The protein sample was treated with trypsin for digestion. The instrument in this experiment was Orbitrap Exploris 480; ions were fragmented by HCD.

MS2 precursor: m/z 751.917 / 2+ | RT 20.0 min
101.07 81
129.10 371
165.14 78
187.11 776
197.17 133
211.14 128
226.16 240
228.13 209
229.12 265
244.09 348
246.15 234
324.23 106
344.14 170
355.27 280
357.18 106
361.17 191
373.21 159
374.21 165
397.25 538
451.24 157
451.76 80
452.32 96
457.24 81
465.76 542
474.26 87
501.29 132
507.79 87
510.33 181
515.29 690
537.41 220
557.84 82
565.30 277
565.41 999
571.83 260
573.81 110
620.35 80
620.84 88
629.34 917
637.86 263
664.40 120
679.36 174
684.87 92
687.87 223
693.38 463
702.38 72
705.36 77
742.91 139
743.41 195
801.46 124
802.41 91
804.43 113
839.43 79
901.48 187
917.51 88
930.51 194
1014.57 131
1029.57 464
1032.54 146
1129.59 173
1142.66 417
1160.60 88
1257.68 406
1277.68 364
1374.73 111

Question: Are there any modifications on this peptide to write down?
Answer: Modifications to report: none.

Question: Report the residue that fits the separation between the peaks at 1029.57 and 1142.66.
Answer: A difference of 113.09 is observed; it matches leucine or isoleucine (L/I), residue mass 113.08.

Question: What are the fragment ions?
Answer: y2 (246.15); y3 (361.17); y4 (474.26); y7 (839.43); y11 (1277.68); y12 (1374.73); y12++ (687.87); b2 (226.16); b6 (664.40); b7 (801.46); b8 (930.51); b8++ (465.76); b9 (1029.57); b9++ (515.29); b10 (1142.66); b10++ (571.83); b11 (1257.68); b11++ (629.34); b12++ (693.38); y2-H2O (228.13); y2-NH3 (229.12); y3-NH3 (344.14); b11-H2O++ (620.35); b11-NH3++ (620.84); b12-NH3++ (684.87); prec-H2O++ (742.91); prec-NH3++ (743.41); int PI (211.14); int DQ (244.09); int PII (324.23); int IDQ (357.18); int PIIDHE (705.36); imm. Q (101.07)

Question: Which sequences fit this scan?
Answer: KPPIIDHEVIDQV 0.99